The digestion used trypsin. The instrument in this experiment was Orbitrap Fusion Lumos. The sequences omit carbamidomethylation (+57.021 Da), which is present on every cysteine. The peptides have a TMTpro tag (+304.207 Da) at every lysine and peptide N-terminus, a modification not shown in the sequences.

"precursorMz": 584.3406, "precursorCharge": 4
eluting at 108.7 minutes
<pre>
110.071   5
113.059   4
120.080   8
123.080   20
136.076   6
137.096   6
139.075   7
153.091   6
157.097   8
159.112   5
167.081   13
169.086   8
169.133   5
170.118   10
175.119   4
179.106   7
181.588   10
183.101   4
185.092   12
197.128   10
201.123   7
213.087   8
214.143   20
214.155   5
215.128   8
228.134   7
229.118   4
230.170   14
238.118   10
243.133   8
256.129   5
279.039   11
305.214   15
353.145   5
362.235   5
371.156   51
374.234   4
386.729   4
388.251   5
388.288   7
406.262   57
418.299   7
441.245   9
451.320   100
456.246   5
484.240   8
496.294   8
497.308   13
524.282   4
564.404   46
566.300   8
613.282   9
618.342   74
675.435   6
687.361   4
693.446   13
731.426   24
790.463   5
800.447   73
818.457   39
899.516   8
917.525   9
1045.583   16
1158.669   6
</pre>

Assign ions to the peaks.
mz,ion
451.320,y1
618.342,b3
800.447,b5-H2O
406.262,b1
371.156,int(PSAD)
564.404,y2
818.457,b5
731.426,b4
1045.583,b7
305.214,tag ion
693.446,y3
167.081,int(PS-H2O)
185.092,int(PS)
238.118,int(PSA-H2O)
917.525,b6
613.282,int(PSADLE)
213.087,int(PD)
899.516,b6-H2O
157.097,int(PS-CO)
243.133,int(LE)
484.240,int(PSADL)
228.134,int(VQ)
201.123,int(LS)
675.435,y3-H2O
1158.669,b8
256.129,int(PSA)
790.463,a5
229.118,int(DL)

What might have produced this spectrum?
TPDLSVQLPSADLELK
Assignment confidence: confident

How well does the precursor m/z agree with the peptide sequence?
The calculated value is m/z 584.3408, and the resulting error is -0.3 ppm.

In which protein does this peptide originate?
AHNAK nucleoprotein 2 (Ahnak2, A0A7N9VR94), residues 540 to 555.

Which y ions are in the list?
y1, y2 and y3.